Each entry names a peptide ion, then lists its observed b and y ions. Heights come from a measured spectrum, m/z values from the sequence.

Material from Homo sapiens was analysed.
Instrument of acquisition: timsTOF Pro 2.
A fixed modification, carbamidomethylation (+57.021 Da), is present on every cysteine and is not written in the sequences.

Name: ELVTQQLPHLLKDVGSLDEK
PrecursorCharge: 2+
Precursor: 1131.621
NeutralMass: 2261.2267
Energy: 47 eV
Mz: [504.27, 648.32, 747.39, 812.45, 862.42, 1103.59, 1159.65, 1272.73, 1450.79, 1515.85, 1563.87]
i: [425, 957, 574, 213, 446, 999, 786, 574, 234, 213, 213]
ann: ["y4", "y6", "y7", "b7", "y8", "y10", "b10", "b11", "y13", "b13", "y14"]

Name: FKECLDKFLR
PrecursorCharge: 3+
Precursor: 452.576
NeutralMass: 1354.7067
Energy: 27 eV
Mz: [276.17, 288.20, 435.27, 476.26, 540.78, 563.37, 604.83, 678.39, 791.48, 793.35, 951.51, 1080.55]
i: [523, 226, 999, 482, 303, 202, 476, 327, 553, 166, 238, 250]
ann: ["b2", "y2", "y3", "y7^2", "y8^2", "y4", "y9^2", "y5", "y6", "b6", "y7", "y8"]

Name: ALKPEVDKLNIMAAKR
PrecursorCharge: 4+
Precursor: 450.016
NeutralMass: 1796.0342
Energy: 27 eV
Mz: [303.21, 313.22, 374.25, 410.28, 445.29, 522.82, 539.32, 554.82, 576.33, 629.87, 638.39, 689.41, 753.41, 803.46, 881.51, 916.54, 1044.63, 1108.64]
i: [381, 92, 355, 375, 999, 276, 532, 210, 447, 289, 309, 440, 99, 493, 158, 460, 145, 79]
ann: ["y2", "b3", "y3", "b4", "y4", "y9^2", "b5", "b10^2", "y5", "y11^2", "b6", "y6", "b7", "y7", "b8", "y8", "y9", "b10"]

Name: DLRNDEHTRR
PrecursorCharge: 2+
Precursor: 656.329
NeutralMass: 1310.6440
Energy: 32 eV
Mz: [499.26, 569.33, 614.29, 698.37, 743.33, 813.40, 1137.54]
i: [874, 178, 874, 500, 518, 392, 999]
ann: ["b4", "y4", "b5", "y5", "b6", "y6", "b9"]

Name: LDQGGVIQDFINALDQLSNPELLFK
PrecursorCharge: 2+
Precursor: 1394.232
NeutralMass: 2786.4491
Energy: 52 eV
Mz: [294.18, 746.44, 811.43, 860.49, 947.52, 1416.77]
i: [794, 474, 692, 999, 128, 128]
ann: ["y2", "y6", "b8", "y7", "y8", "y12"]

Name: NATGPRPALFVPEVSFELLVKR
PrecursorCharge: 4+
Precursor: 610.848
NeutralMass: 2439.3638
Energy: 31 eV
Mz: [402.28, 439.75, 452.78, 496.30, 515.37, 545.83, 628.45, 658.88, 757.49, 878.48, 904.56, 991.59, 1025.55, 1090.66, 1124.62, 1219.70, 1316.76]
i: [602, 397, 320, 999, 538, 730, 704, 768, 858, 141, 768, 154, 538, 819, 269, 679, 577]
ann: ["y3", "b9^2", "y7^2", "y8^2", "y4", "y9^2", "y5", "y11^2", "y6", "b9", "y7", "y8", "b10", "y9", "b11", "y10", "y11"]

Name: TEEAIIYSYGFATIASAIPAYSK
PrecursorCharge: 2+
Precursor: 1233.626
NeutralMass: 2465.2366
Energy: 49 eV
Mz: [360.14, 397.21, 431.18, 544.26, 565.30, 657.35, 678.38, 820.41, 836.45, 907.44, 907.49, 1020.57, 1070.50, 1121.62, 1192.66, 1339.73, 1396.75, 1446.68, 1646.84]
i: [88, 280, 96, 710, 999, 579, 876, 350, 324, 438, 105, 114, 123, 570, 342, 464, 105, 96, 289]
ann: ["b3", "y3", "b4", "b5", "y5", "b6", "y6", "b7", "y8", "b8", "y9", "y10", "b9", "y11", "y12", "y13", "y14", "b13", "y16"]

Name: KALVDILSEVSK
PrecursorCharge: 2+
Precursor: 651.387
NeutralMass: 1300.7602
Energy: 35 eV
Mz: [200.14, 234.14, 313.22, 333.21, 412.29, 462.26, 527.32, 549.29, 640.40, 662.37, 753.49, 775.46, 890.48, 969.56, 989.55, 1068.63, 1102.64, 1155.66, 1173.67]
i: [999, 469, 500, 224, 489, 408, 571, 489, 255, 826, 245, 703, 968, 102, 367, 214, 469, 255, 418]
ann: ["b2", "y2", "b3", "y3", "b4", "y4", "b5", "y5", "b6", "y6", "b7", "y7", "y8", "b9", "y9", "b10", "y10", "b11", "y11"]

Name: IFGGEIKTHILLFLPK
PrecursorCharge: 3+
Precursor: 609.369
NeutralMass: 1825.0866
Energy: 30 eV
Mz: [244.17, 548.81, 605.35, 730.49, 783.47, 843.57, 857.01, 983.53, 1209.70, 1209.77, 1322.78, 1469.85]
i: [587, 774, 999, 762, 912, 350, 812, 300, 250, 125, 125, 612]
ann: ["y2", "b10^2", "b11^2", "y6", "y14^2", "y7", "y15^2", "b9", "b11", "y10", "b12", "b13"]